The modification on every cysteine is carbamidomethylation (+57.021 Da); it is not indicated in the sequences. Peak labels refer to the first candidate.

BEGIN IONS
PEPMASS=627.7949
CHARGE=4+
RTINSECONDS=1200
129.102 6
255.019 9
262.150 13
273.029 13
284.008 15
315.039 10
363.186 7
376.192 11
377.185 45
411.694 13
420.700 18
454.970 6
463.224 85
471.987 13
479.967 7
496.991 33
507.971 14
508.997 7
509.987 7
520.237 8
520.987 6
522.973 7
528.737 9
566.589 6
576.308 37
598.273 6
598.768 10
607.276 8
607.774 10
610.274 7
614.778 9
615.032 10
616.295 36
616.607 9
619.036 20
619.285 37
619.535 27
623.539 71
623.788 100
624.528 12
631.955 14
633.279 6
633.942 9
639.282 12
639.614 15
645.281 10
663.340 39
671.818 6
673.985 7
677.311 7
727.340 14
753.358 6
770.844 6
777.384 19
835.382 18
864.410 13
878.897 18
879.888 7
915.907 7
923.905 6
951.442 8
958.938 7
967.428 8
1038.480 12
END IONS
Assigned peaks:
262.150 y2 +SR
376.192 y3 +N
463.224 y4 +S
576.308 y5 +L
663.340 y6 +S
777.384 y7 +N
864.410 y8 +S
951.442 y9 +S
1038.480 y10 +S
727.340 y14 2+
835.382 y16 2+ +SE
878.897 y17 2+ +S
631.955 y18 3+ +H
607.276 b11 2+
411.694 b7-NH3 2+
598.273 b11-H2O 2+
598.768 b11-NH3 2+
770.844 b14-NH3 2+
623.539 precursor-NH3 4+
607.774 b11 2+ 13C
623.788 precursor-NH3 4+ 13C
Ranked matches:
#1 SRKENHSSEGTKESSSNSLSNSR (almost certain)
PTMs: none | Monoisotopic mass: 2507.1596 Da | Matched intensity: 50% | Bond coverage: 14 of 22 | From protein: Putative RNA-binding protein 15B (RBM15B, Q8NDT2) | Residues: 635-657 | Taxon: Homo sapiens | Order not shown by the fragments: S1-N5, S8-E9, G10-T11, K12-E13, S22-R23

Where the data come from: The sample comes from Homo sapiens. The enzyme used for digestion was trypsin. The fragmentation method was HCD.